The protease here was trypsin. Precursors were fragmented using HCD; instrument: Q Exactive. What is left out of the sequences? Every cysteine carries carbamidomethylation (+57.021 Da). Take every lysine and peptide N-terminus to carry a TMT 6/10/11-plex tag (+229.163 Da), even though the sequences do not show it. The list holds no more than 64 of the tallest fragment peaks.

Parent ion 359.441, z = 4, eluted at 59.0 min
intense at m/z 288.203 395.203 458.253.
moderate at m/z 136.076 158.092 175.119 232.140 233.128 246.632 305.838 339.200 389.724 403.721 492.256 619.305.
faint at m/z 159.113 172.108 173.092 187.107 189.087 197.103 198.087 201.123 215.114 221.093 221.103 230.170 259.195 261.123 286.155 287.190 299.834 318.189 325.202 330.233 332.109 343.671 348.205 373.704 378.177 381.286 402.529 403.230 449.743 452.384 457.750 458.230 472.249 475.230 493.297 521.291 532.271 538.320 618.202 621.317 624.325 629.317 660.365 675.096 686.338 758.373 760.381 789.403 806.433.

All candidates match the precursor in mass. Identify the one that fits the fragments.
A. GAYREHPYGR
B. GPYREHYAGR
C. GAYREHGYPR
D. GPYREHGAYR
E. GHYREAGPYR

GAYREHPYGR, option A. The counts of b and y ions that match are 12 for A, 3 for B, 10 for C, 2 for D and 5 for E.

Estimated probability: 0.99
Explained peaks:
136.076 Y immonium
158.092 y1-NH3
175.119 y1
215.114 y2-NH3
221.093 internal YG
230.170 tag ion
232.140 y2
233.128 internal PY-CO
246.632 y4++
259.195 a1
261.123 internal PY
287.190 b1
330.233 a2
339.200 b4++
378.177 y3-NH3
395.203 y3
403.721 b5++
472.249 b6++
475.230 y4-NH3
492.256 y4
493.297 a3
521.291 b3
629.317 y5
660.365 b4-NH3
789.403 b5-NH3
806.433 b5